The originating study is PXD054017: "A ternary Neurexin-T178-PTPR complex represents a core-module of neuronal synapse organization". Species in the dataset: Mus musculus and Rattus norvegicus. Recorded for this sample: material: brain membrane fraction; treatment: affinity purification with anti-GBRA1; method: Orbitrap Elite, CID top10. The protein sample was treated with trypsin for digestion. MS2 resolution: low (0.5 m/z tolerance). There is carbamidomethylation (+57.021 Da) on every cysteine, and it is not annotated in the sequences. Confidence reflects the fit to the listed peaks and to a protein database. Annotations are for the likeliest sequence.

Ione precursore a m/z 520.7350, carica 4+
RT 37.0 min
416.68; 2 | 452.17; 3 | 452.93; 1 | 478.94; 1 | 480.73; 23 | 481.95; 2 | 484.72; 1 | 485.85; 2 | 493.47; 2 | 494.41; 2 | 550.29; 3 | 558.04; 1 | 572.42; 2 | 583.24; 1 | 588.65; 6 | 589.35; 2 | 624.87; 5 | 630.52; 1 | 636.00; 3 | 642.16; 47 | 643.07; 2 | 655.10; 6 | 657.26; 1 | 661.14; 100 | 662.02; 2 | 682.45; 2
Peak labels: y11++ at 682.45, y15+++ at 642.16, y16+++ at 661.14, b10++ at 589.35
Interpretation: VGCDREDS[Formyl]TEAVECLRR
Certainty: 45%
Other possibilities: VGCDREDST[Formyl]EAVECLRR (25%); [Formyl]-VGCDREDSTEAVECLRR (15%)
Too few site-determining ions to place the modification firmly.
Measured neutral mass: 2078.911 Da